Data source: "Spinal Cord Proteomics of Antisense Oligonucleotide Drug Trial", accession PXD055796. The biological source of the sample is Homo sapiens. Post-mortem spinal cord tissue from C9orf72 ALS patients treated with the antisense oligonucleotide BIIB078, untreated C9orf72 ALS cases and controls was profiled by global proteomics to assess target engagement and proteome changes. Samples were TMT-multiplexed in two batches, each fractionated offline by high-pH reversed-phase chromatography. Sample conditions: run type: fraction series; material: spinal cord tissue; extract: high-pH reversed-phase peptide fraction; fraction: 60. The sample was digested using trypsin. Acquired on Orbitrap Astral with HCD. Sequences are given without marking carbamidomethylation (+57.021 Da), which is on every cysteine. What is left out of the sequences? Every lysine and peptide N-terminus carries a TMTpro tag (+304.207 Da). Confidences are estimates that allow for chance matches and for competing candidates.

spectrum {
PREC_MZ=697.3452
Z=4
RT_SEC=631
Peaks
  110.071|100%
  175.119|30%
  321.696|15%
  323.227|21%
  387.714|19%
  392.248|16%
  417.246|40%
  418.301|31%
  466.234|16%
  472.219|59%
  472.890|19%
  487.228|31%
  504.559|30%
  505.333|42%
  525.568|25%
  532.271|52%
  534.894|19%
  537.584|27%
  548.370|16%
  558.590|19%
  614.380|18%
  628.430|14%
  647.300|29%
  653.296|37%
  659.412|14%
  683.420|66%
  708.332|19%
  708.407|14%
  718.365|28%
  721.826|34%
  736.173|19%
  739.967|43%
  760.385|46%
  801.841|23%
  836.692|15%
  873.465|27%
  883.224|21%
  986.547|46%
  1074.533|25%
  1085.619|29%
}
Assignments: {"y1 +R": 175.119, "y3 +LE": 417.246, "y4 +D": 532.271, "y5 +D": 647.300, "y6 +L": 760.385, "y7 +L": 873.465, "y8 +L": 986.547, "y9 +V": 1085.619, "b1 +S": 392.248, "b2 +I": 505.333, "b3++ +H": 321.696, "b5++ +CE": 466.234, "b8++ +VCD": 653.296, "b9++ +H": 721.826, "b10++ +C": 801.841, "b10+++": 534.894, "H immonium": 110.071}
Suggested sequence: SIHCEVCDHCVVLLLDDLER
Match probability: 0.99
Close rivals: -
Modified residues: only the fixed ones; Formula: C111[13C]7H193N31[15N]2O38S3; Calculated mass: 2785.3522 Da; Precursor error: -0.2 ppm; Matched intensity: 51%; Bonds covered: 15 of 19; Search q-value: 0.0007; Observed mass: 2785.352 Da; Termini: one end was not made by the enzyme